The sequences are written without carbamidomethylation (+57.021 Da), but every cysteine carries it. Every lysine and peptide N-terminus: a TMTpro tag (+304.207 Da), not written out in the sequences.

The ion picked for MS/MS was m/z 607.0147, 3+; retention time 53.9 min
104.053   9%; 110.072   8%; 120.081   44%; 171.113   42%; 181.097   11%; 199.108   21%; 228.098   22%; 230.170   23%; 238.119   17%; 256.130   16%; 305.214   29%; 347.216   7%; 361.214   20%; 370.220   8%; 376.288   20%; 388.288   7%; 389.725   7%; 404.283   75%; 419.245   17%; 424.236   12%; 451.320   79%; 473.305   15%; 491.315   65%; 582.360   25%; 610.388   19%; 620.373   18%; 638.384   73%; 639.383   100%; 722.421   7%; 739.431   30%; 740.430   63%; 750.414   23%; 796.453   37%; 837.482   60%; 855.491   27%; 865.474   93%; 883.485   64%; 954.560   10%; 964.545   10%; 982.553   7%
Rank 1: VSFTGSVPTGMK [99%]
Molecular formula: C69[13C]14H137N15[15N]4O23S; Theoretical neutral mass: 1818.0207 Da; Precursor mass error: +0.9 ppm; Share of listed intensity explained: 89%; Backbone bonds with an ion: 11 of 11; Protein match: 4-trimethylaminobutyraldehyde dehydrogenase (ALDH9A1, P49189); Residues: 228-239; Species: Homo sapiens; Order taken from the database: none
Assignments: 104.053 (immonium M), 120.081 (immonium F), 171.113 (internal-PT-CO), 181.097 (internal-PT-H2O), 199.108 (internal-PT), 238.119 (internal-PTG-H2O), 256.130 (internal-PTG), 305.214 (tag ion), 376.288 (a1), 404.283 (b1), 419.245 (y5 2+), 451.320 (y1), 473.305 (b2-H2O), 491.315 (b2), 582.360 (y2), 610.388 (a3), 620.373 (b3-H2O), 638.384 (b3), 639.383 (y3), 722.421 (y4-H2O), 739.431 (b4), 740.430 (y4), 796.453 (b5), 837.482 (y5), 855.491 (a6), 865.474 (b6-H2O), 883.485 (b6), 954.560 (a7), 964.545 (b7-H2O), 982.553 (b7)

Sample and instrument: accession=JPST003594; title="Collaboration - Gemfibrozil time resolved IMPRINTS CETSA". Material from Homo sapiens was analysed. Sample details: strain: PC3; fraction: 18. The protease here was trypsin. Tandem mass spectra were obtained on Q Exactive by means of HCD fragmentation.